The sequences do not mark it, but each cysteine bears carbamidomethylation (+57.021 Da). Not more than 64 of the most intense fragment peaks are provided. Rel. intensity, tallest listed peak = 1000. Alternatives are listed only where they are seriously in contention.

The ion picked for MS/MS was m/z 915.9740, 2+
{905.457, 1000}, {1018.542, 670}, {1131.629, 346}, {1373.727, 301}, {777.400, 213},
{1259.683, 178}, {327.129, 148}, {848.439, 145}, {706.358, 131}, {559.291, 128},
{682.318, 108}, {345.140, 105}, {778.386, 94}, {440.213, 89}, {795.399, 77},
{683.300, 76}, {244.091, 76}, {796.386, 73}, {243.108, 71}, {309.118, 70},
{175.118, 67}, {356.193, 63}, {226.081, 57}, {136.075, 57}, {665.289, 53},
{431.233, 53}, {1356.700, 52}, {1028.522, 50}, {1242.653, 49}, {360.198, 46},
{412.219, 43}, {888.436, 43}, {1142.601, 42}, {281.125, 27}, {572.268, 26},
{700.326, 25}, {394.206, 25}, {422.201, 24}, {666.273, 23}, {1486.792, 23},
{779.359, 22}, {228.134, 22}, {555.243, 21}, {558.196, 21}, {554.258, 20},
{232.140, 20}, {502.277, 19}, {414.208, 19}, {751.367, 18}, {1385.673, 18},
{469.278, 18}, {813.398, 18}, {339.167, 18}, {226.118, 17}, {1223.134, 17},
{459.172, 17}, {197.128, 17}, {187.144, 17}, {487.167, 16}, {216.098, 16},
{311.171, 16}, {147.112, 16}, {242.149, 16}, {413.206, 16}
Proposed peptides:
- ENTLNQLIGAAFGAAGQR | 0.99
Modified residues: none | Precursor error: -2.7 ppm | Intensity explained: 86% | Cleavages seen: 15 of 17
Peak labels:
175.118 y1
216.098 a2
226.081 b2-H2O
228.134 int. LN
242.149 int. QL
243.108 int. NQ
244.091 b2
327.129 b3-H2O
345.140 b3
356.193 int. LNQ
360.198 y3
414.208 y4-NH3
431.233 y4
440.213 b4-H2O
469.278 int. LNQL
502.277 y5
554.258 b5-H2O
555.243 b5-NH3
559.291 y6
572.268 b5
682.318 b6-H2O
683.300 b6-NH3
700.326 b6
706.358 y7
777.400 y8
795.399 b7-H2O
796.386 b7-NH3
813.398 b7
848.439 y9
888.436 y10-NH3
905.457 y10
1018.542 y11
1131.629 y12
1242.653 y13-NH3
1259.683 y13
1356.700 y14-NH3
1373.727 y14
1486.792 y15

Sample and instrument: The sample material stems from Mytilus edulis. Conditions of this sample: material: digestive gland mitochondria; extract: phosphoprotein enrichment; treatment: normoxic control. The enzyme used for digestion was trypsin. Acquisition instrument: Q Exactive.